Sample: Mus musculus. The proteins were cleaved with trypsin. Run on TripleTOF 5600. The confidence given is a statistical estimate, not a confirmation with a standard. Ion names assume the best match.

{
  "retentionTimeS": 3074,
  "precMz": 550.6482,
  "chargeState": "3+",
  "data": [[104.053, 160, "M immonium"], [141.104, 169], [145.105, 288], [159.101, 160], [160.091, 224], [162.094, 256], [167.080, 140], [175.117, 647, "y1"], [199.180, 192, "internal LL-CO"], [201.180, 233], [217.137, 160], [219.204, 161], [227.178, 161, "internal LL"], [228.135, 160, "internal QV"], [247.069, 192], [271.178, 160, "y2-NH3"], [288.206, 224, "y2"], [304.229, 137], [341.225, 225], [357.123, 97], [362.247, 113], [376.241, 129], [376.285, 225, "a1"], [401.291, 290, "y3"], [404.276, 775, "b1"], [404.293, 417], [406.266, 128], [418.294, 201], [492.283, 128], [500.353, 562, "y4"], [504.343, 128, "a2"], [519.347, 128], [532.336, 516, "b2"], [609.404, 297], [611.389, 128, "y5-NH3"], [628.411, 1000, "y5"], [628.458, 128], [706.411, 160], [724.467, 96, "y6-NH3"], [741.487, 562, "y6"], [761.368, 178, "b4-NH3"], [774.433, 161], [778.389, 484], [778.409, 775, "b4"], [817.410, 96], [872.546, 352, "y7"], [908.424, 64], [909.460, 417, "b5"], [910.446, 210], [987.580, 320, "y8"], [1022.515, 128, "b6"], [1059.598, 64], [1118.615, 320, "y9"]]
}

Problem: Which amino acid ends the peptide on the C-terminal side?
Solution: It is arginine (R).

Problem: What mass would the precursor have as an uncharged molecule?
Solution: 1648.923 Da, which is the difference m/z − 1.00728 multiplied by 3.

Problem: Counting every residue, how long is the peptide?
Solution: Its length is 11 residues.

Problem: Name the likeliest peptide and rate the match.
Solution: (+304.21)-VQMDMLQVLLR
ID confidence: 0.99

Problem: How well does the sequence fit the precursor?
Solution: Taking 550.6510 as the calculated m/z, the error equals -5.1 ppm.

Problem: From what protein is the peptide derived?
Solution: DNA polymerase delta catalytic subunit (Pold1, P52431), residues 453 to 463.

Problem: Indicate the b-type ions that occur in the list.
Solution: b1, b2, b4, b5 and b6.

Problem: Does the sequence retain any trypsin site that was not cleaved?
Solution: None were missed.